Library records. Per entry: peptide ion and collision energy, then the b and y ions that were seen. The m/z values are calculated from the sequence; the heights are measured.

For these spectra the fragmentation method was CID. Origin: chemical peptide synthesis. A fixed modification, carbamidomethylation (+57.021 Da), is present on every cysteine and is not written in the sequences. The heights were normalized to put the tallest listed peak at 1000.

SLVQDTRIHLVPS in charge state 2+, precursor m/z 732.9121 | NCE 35
add_peak(302.1711, 10) "y3"
add_peak(525.7881, 110) "b9^2+"
add_peak(543.2773, 10) "b5"
add_peak(552.3140, 10) "y5"
add_peak(582.3302, 430) "b10^2+"
add_peak(631.8644, 1000) "b11^2+"
add_peak(632.8541, 30) "y11^2+"
add_peak(644.3250, 30) "b6"
add_peak(680.3908, 40) "b12^2+"
add_peak(689.3961, 30) "y12^2+"
add_peak(913.5101, 30) "b8"
add_peak(922.5469, 10) "y8"
add_peak(1050.5691, 20) "b9"
add_peak(1163.6531, 40) "b10"
add_peak(1262.7216, 180) "b11"

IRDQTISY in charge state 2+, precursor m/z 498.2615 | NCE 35
add_peak(182.0812, 200) "y1"
add_peak(269.1132, 670) "y2"
add_peak(270.1924, 130) "b2"
add_peak(364.2085, 30) "b6^2+"
add_peak(382.1973, 60) "y3"
add_peak(385.2194, 130) "b3"
add_peak(407.7245, 90) "b7^2+"
add_peak(441.7194, 140) "y7^2+"
add_peak(483.2449, 70) "y4"
add_peak(513.2780, 30) "b4"
add_peak(614.3256, 70) "b5"
add_peak(726.3304, 20) "y6"
add_peak(727.4097, 1000) "b6"
add_peak(814.4418, 310) "b7"

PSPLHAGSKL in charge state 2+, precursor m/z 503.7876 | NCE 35
add_peak(185.0921, 210) "b2"
add_peak(260.1969, 40) "y2"
add_peak(282.1448, 20) "b3"
add_peak(306.6768, 50) "y6^2+"
add_peak(347.2289, 20) "y3"
add_peak(363.2189, 20) "y7^2+"
add_peak(374.1928, 20) "b8^2+"
add_peak(395.2289, 90) "b4"
add_peak(404.2504, 140) "y4"
add_peak(411.7452, 1000) "y8^2+"
add_peak(438.2403, 690) "b9^2+"
add_peak(455.2613, 290) "y9^2+"
add_peak(475.2875, 270) "y5"
add_peak(532.2878, 110) "b5"
add_peak(603.3250, 150) "b6"
add_peak(612.3464, 180) "y6"
add_peak(660.3464, 30) "b7"
add_peak(725.4304, 30) "y7"
add_peak(747.3784, 50) "b8"
add_peak(822.4832, 880) "y8"
add_peak(909.5153, 70) "y9"

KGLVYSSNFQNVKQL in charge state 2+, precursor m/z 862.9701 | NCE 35
add_peak(260.1605, 30) "y2"
add_peak(388.2554, 170) "y3"
add_peak(398.2762, 90) "b4"
add_peak(487.3239, 100) "y4"
add_peak(498.7611, 20) "b9^2+"
add_peak(561.3395, 110) "b5"
add_peak(562.7904, 60) "b10^2+"
add_peak(582.8040, 10) "y10^2+"
add_peak(601.3668, 70) "y5"
add_peak(619.8118, 70) "b11^2+"
add_peak(648.3715, 50) "b6"
add_peak(669.3461, 170) "b12^2+"
add_peak(713.8699, 30) "y12^2+"
add_peak(729.4254, 30) "y6"
add_peak(733.3936, 80) "b13^2+"
add_peak(735.4036, 30) "b7"
add_peak(770.4119, 30) "y13^2+"
add_peak(797.4229, 1000) "b14^2+"
add_peak(798.9227, 240) "y14^2+"
add_peak(849.4465, 60) "b8"
add_peak(876.4938, 20) "y7"
add_peak(990.5367, 30) "y8"
add_peak(996.5149, 110) "b9"
add_peak(1077.5687, 60) "y9"
add_peak(1124.5735, 160) "b10"
add_peak(1164.6007, 100) "y10"
add_peak(1238.6165, 130) "b11"
add_peak(1327.6641, 120) "y11"
add_peak(1337.6848, 520) "b12"
add_peak(1426.7325, 30) "y12"
add_peak(1465.7798, 220) "b13"
add_peak(1596.8380, 30) "y14"

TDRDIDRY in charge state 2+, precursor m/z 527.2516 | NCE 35
add_peak(182.0812, 43) "y1"
add_peak(217.0819, 14) "b2"
add_peak(338.1823, 768) "y2"
add_peak(373.1830, 43) "b3"
add_peak(419.2143, 1000) "y6^2+"
add_peak(436.7147, 290) "b7^2+"
add_peak(453.2092, 43) "y3"
add_peak(476.7278, 14) "y7^2+"
add_peak(488.2100, 290) "b4"
add_peak(566.2933, 232) "y4"
add_peak(601.2940, 43) "b5"
add_peak(681.3203, 101) "y5"
add_peak(716.3210, 609) "b6"
add_peak(872.4221, 29) "b7"